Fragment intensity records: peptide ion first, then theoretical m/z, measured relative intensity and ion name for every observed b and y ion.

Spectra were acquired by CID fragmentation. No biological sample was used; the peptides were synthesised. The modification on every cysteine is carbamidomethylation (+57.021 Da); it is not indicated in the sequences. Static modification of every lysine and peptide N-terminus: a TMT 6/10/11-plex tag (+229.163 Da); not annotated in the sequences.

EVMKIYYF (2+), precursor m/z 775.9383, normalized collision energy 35
<peaks>
359.213[10] [b1]
458.281[8] [b2]
473.793[41] [b4 2+]
492.213[3] [y3]
530.335[48] [b5 2+]
547.301[2] [y6 2+]
589.322[11] [b3]
596.836[6] [y7 2+]
605.297[5] [y4]
611.867[100] [b6 2+]
693.399[78] [b7 2+]
946.580[5] [b4]
962.555[6] [y5]
1059.664[3] [b5]
1093.595[10] [y6]
1192.664[10] [y7]
1222.727[2] [b6]
</peaks>

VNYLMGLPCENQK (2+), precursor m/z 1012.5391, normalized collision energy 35
<peaks>
329.239[6] [b1]
376.276[10] [y1]
443.282[14] [b2]
502.755[1] [y6 2+]
504.334[7] [y2]
606.345[35] [b3]
618.377[20] [y3]
719.429[56] [b4]
747.420[6] [y4]
848.423[3] [y12 2+]
850.469[54] [b5]
907.491[100] [b6]
1020.575[33] [b7]
1117.628[13] [b8]
1174.609[58] [y8]
1277.658[1] [b9]
1305.649[36] [y9]
1406.701[6] [b10]
1418.733[13] [y10]
1520.744[3] [b11]
1581.797[6] [y11]
1648.802[4] [b12]
1695.840[9] [y12]
</peaks>

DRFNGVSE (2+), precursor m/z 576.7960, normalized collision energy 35
<peaks>
235.092[28] [y2]
345.197[38] [b1]
381.708[16] [b4 2+]
391.182[8] [y4]
404.701[2] [y7 2+]
410.219[34] [b5 2+]
459.753[58] [b6 2+]
501.298[13] [b2]
503.269[100] [b7 2+]
505.225[13] [y5]
648.367[5] [b3]
652.294[8] [y6]
762.410[5] [b4]
808.395[43] [y7]
819.431[9] [b5]
918.500[22] [b6]
1005.531[3] [b7]
</peaks>

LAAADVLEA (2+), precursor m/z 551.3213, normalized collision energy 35
<peaks>
219.098[17] [y2]
332.182[11] [y3]
485.328[6] [b3]
671.393[11] [b5]
770.461[78] [b6]
883.545[100] [b7]
</peaks>

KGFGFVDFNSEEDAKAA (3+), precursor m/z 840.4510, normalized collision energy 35
<peaks>
396.263[3] [b3 2+]
424.773[5] [b4 2+]
498.308[18] [b5 2+]
518.350[8] [y3]
547.842[15] [b6 2+]
587.428[4] [b1]
589.387[31] [y4]
605.355[100] [b7 2+]
644.450[2] [b2]
678.889[20] [b8 2+]
704.414[17] [y5]
713.338[2] [y11 2+]
735.911[34] [b9 2+]
779.427[11] [b10 2+]
791.518[3] [b3]
833.457[1] [y6]
843.948[5] [b11 2+]
848.539[2] [b4]
908.470[14] [b12 2+]
962.499[12] [y7]
965.983[32] [b13 2+]
966.962[22] [y16 2+]
995.608[6] [b5]
1001.502[11] [b14 2+]
1049.531[17] [y8]
1094.676[7] [b6]
1163.574[12] [y9]
1209.703[8] [b7]
1310.643[18] [y10]
1356.772[3] [b8]
1425.670[6] [y11]
1470.815[2] [b9]
1524.738[2] [y12]
</peaks>

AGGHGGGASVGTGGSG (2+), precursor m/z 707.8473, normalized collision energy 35
<peaks>
277.114[2] [y4]
358.229[1] [b2]
378.162[8] [y5]
397.709[17] [b8 2+]
415.250[2] [b3]
435.183[21] [y6]
441.225[24] [b9 2+]
490.759[7] [b10 2+]
519.270[38] [b11 2+]
529.237[2] [y14 2+]
534.252[23] [y7]
552.309[34] [b4]
569.794[26] [b12 2+]
598.305[27] [b13 2+]
609.331[12] [b5]
621.284[19] [y8]
626.815[91] [b14 2+]
666.352[20] [b6]
670.331[100] [b15 2+]
692.321[12] [y9]
723.374[8] [b7]
749.342[3] [y10]
794.411[35] [b8]
806.364[3] [y11]
863.385[23] [y12]
881.443[35] [b9]
980.511[67] [b10]
1000.444[2] [y13]
1037.533[20] [b11]
1057.466[3] [y14]
1114.487[3] [y15]
1138.580[1] [b12]
</peaks>

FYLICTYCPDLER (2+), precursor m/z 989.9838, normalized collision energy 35
<peaks>
304.162[1] [y2]
377.239[31] [b1]
417.246[40] [y3]
476.713[5] [y7 2+]
532.273[3] [y4]
540.302[64] [b2]
607.252[2] [y9 2+]
629.325[24] [y5]
653.386[78] [b3]
720.336[2] [y11 2+]
766.470[58] [b4]
789.356[21] [y6]
801.868[4] [y12 2+]
926.501[49] [b5]
952.419[27] [y7]
1027.548[18] [b6]
1053.467[31] [y8]
1190.612[23] [b7]
1213.498[100] [y9]
1326.582[57] [y10]
1350.642[30] [b8]
1439.666[35] [y11]
1562.722[36] [b10]
1602.729[42] [y12]
1675.806[2] [b11]
1804.849[18] [b12]
</peaks>

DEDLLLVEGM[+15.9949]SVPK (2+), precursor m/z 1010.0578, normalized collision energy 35
<peaks>
345.197[31] [b1]
376.276[18] [y1]
473.328[100] [y2]
474.240[27] [b2]
546.302[4] [y8 2+]
572.397[5] [y3]
589.267[57] [b3]
602.844[6] [y9 2+]
659.429[18] [y4]
702.351[25] [b4]
715.928[16] [y11 2+]
806.464[18] [y5]
815.435[53] [b5]
837.963[45] [y13 2+]
863.486[42] [y6]
928.519[66] [b6]
992.528[89] [y7]
1027.587[41] [b7]
1091.597[20] [y8]
1156.630[31] [b8]
1204.681[13] [y9]
1213.651[12] [b9]
1317.765[10] [y10]
1360.687[14] [b10]
1430.849[22] [y11]
1447.719[13] [b11]
1545.876[8] [y12]
1546.787[23] [b12]
1643.840[1] [b13]
1674.919[7] [y13]
</peaks>